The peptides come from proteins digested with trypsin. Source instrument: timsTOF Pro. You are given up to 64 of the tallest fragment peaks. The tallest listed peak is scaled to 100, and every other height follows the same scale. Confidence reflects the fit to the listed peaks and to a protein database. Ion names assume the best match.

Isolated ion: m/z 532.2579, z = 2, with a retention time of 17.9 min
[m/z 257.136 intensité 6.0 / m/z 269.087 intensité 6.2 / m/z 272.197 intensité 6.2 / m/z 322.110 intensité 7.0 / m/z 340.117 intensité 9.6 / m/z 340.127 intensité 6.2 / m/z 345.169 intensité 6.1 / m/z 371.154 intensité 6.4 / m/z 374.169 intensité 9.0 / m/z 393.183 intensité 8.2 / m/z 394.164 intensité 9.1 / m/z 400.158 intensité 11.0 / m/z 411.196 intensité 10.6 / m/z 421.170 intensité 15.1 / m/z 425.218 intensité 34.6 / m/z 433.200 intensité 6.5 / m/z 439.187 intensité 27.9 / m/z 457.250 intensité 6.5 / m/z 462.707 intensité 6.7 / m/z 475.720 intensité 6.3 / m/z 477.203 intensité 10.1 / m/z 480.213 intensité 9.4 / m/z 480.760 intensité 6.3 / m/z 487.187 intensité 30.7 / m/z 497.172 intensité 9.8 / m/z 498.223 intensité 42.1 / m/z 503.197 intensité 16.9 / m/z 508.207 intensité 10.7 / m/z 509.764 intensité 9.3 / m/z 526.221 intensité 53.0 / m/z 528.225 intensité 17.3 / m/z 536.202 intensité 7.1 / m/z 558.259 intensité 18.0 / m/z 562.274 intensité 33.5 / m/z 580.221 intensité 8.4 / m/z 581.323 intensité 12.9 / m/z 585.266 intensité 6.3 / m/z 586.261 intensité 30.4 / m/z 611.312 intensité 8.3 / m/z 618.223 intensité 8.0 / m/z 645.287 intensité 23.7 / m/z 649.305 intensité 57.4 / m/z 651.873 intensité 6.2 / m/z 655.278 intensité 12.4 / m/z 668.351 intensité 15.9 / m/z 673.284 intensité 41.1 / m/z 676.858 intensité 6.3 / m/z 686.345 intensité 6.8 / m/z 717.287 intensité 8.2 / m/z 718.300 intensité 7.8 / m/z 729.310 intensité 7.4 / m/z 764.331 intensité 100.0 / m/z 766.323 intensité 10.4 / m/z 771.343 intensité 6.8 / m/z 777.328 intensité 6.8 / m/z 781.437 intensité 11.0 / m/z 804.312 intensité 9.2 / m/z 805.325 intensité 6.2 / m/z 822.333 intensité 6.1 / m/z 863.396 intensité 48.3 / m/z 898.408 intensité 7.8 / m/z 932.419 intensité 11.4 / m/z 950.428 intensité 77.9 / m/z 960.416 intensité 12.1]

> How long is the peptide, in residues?
It contains 9 residues.

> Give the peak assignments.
{"425.22": "y3 +FMK", "562.27": "y4 +H", "649.31": "y5 +S", "764.33": "y6 +D", "863.40": "y7 +V", "950.43": "y8 +S", "475.72": "y8++", "932.42": "y8-H2O", "272.20": "a3", "439.19": "internal VDSH", "487.19": "internal DSHF"}

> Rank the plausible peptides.
LSVDSHFMK (confidence 99%)

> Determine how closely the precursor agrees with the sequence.
-14.6 ppm, based on a calculated m/z of 532.2657.

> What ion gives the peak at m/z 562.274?
That peak, m/z 562.274, is y4: the last 4 residues (HFMK), charge 1+.